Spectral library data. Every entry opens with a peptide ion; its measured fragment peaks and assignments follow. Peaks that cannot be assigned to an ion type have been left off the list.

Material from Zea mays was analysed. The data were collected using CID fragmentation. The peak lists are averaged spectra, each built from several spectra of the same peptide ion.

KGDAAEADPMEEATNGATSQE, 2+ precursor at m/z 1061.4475
'363.145': 235 <y3>;
'464.192': 426 <y4>;
'572.260': 219 <b6>;
'592.249': 371 <y6>;
'643.295': 334 <b7>;
'706.292': 390 <y7>;
'758.320': 999 <b8>;
'807.336': 316 <y8>;
'878.375': 211 <y9>;
'879.366': 197 <y9 13C>;
'979.400': 227 <b20-NH3^2+>;
'986.411': 191 <b10>;
'987.908': 243 <b20^2+>;
'1007.417': 203 <y10>;
'1052.926': 532 <parent-NH3^2+>;
'1115.452': 157 <b11>;
'1244.494': 151 <b12>
P(correct): 0.99

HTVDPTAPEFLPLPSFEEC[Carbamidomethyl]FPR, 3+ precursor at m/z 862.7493
'227.098': 54 <int PE>;
'374.165': 149 <int PEF>;
'453.202': 67 <b4>;
'474.717': 151 <b9^2+>;
'548.250': 588 <b10^2+>;
'579.261': 48 <y4>;
'584.749': 815 <y9^2+>;
'595.785': 58 <b11-H2O^2+>;
'604.792': 672 <b11^2+>;
'651.300': 83 <b6>;
'653.317': 410 <b12^2+>;
'689.816': 999 <y11^2+>;
'704.328': 105 <b7-H2O>;
'708.303': 73 <y5>;
'709.860': 166 <b13^2+>;
'722.337': 819 <b7>;
'746.358': 136 <y12^2+>;
'746.859': 136 <y12^2+ 13C>;
'819.892': 44 <y13^2+>;
'837.344': 94 <y6>;
'932.937': 120 <y15^2+>;
'948.430': 418 <b9>;
'984.411': 68 <y7>;
'1071.444': 72 <y8>;
'1095.497': 436 <b10>;
'1168.494': 630 <y9>;
'1208.579': 537 <b11>;
'1281.582': 51 <y10>;
'1378.628': 358 <y11>;
'1418.712': 87 <b13>
P(correct): 0.99

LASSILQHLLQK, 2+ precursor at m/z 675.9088
'275.167': 110 <y2>;
'341.176': 228 <b4-H2O>;
'359.190': 168 <b4>;
'388.251': 180 <y3>;
'444.275': 141 <a5>;
'454.262': 135 <b5-H2O>;
'472.269': 254 <b5>;
'496.811': 159 <y8^2+>;
'501.334': 260 <y4>;
'540.322': 130 <y9^2+>;
'574.836': 80 <y10-H2O^2+>;
'583.840': 707 <y10^2+>;
'619.357': 401 <y11^2+>;
'621.370': 67 <y5-NH3>;
'638.389': 573 <y5>;
'666.894': 165 <parent-H2O^2+>;
'667.392': 169 <parent-NH3^2+>;
'749.421': 200 <y6-NH3>;
'766.444': 611 <y6>;
'832.448': 63 <b8-H2O>;
'850.469': 266 <b8>;
'862.498': 102 <y7-NH3>;
'879.528': 999 <y7>;
'963.551': 183 <b9>;
'992.607': 175 <y8>;
'1076.637': 171 <b10>;
'1079.644': 221 <y9>;
'1149.653': 90 <y10-NH3>;
'1166.676': 464 <y10>;
'1204.687': 73 <b11>;
'1237.719': 74 <y11>
P(correct): 0.99